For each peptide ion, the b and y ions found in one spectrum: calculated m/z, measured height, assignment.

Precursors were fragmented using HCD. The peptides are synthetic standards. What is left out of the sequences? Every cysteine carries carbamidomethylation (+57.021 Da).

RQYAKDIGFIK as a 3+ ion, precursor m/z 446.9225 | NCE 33
{147.1128, 100.0} "y1"
{519.2674, 92.5} "b4"
{381.6983, 85.2} "b6(2+)"
{448.2303, 60.7} "b3"
{464.2867, 60.0} "y4"
{692.3978, 54.3} "y6"
{260.1969, 48.7} "y2"
{285.1670, 44.6} "b2"
{577.3708, 31.0} "y5"
{762.3893, 27.2} "b6"
{647.3624, 20.6} "b5"
{438.2403, 15.9} "b7(2+)"
{540.2853, 14.5} "b9(2+)"
{466.7511, 12.8} "b8(2+)"
{410.7500, 11.4} "y7(2+)"
{407.2653, 10.6} "y3"
{446.2686, 9.0} "y8(2+)"
{820.4927, 8.9} "y7"
{1079.5632, 5.7} "b9"
{932.4948, 4.7} "b8"
{875.4734, 4.2} "b7"
{596.8273, 2.5} "b10(2+)"
{324.1848, 2.1} "b5(2+)"
{289.1891, 1.1} "y5(2+)"
{224.6188, 0.8} "b3(2+)"
{204.1363, 0.4} "y3(2+)"

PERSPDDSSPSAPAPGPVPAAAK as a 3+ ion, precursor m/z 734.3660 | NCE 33
{807.4723, 100.0} "y9"
{404.2398, 79.2} "y9(2+)"
{975.5622, 55.5} "y11"
{457.2769, 50.3} "y5"
{971.4065, 34.9} "b9"
{1226.5284, 29.8} "b12"
{710.4196, 21.6} "y8"
{797.3424, 18.8} "b7"
{653.3981, 16.7} "y7"
{878.5094, 12.9} "y10"
{1394.6183, 11.1} "b14"
{327.2027, 10.5} "y7(2+)"
{613.7678, 9.3} "b12(2+)"
{884.3745, 9.2} "b8"
{486.2069, 9.1} "b9(2+)"
{488.2847, 8.8} "y11(2+)"
{578.2493, 8.3} "b11(2+)"
{682.3155, 7.0} "b6"
{534.7333, 5.7} "b10(2+)"
{442.6909, 5.4} "b8(2+)"
{1155.4912, 5.3} "b11"
{662.2942, 5.3} "b13(2+)"
{439.7584, 5.1} "y10(2+)"
{399.1748, 4.7} "b7(2+)"
{615.8457, 4.1} "y14(2+)"
{523.8033, 3.5} "y12(2+)"
{1046.5994, 3.4} "y12"
{218.1499, 3.0} "y2"
{289.1870, 2.9} "y3"
{383.2037, 2.7} "b3"
{1230.6841, 2.6} "y14"
{147.1128, 2.6} "y1"
{470.2358, 2.5} "b4"
{1133.6313, 2.0} "y13"
{227.1026, 1.4} "b2"

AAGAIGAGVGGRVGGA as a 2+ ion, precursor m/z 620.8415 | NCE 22
{857.4588, 100.0} "y11"
{573.3104, 66.7} "y7"
{729.4002, 56.2} "y9"
{384.2242, 51.1} "b5"
{271.1401, 47.8} "b4"
{668.3726, 27.3} "b9"
{512.2827, 26.8} "b7"
{970.5428, 22.0} "y12"
{800.4373, 19.2} "y10"
{485.7751, 17.4} "y12(2+)"
{516.2889, 15.5} "y6"
{672.3787, 15.0} "y8"
{549.8044, 14.4} "y14(2+)"
{441.2456, 14.3} "b6"
{519.2961, 11.8} "b13(2+)"
{569.3042, 10.8} "b8"
{547.8069, 10.5} "b14(2+)"
{938.5167, 8.1} "b12"
{303.1663, 7.7} "y4"
{725.3940, 7.2} "b10"
{576.3176, 7.1} "b15(2+)"
{200.1030, 6.8} "b3"
{469.7620, 5.8} "b12(2+)"
{521.2936, 4.8} "y13(2+)"
{204.0979, 4.3} "y3"
{1037.5851, 3.9} "b13"
{143.0815, 3.2} "b2"
{585.3229, 2.9} "y15(2+)"
{459.2674, 2.9} "y5"
{1098.6014, 2.1} "y14"
{782.4155, 2.0} "b11"
{429.2330, 1.4} "y11(2+)"
{147.0764, 1.0} "y2"
{1041.5800, 0.8} "y13"
{400.7223, 0.5} "y10(2+)"

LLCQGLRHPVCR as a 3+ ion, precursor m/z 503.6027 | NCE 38
{641.8164, 100.0} "y10(2+)"
{698.3585, 49.5} "y11(2+)"
{175.1190, 26.2} "y1"
{531.2708, 25.2} "y4"
{561.8011, 18.2} "y9(2+)"
{668.3297, 15.3} "y5"
{497.7718, 12.1} "y8(2+)"
{266.1390, 7.4} "y4(2+)"
{227.1754, 6.0} "b2"
{335.1496, 4.4} "y2"
{434.2180, 3.9} "y3"
{469.2611, 3.8} "y7(2+)"
{841.4713, 3.6} "b7"
{412.7190, 2.0} "y6(2+)"
{572.2861, 1.8} "b5"
{387.2061, 1.6} "b3"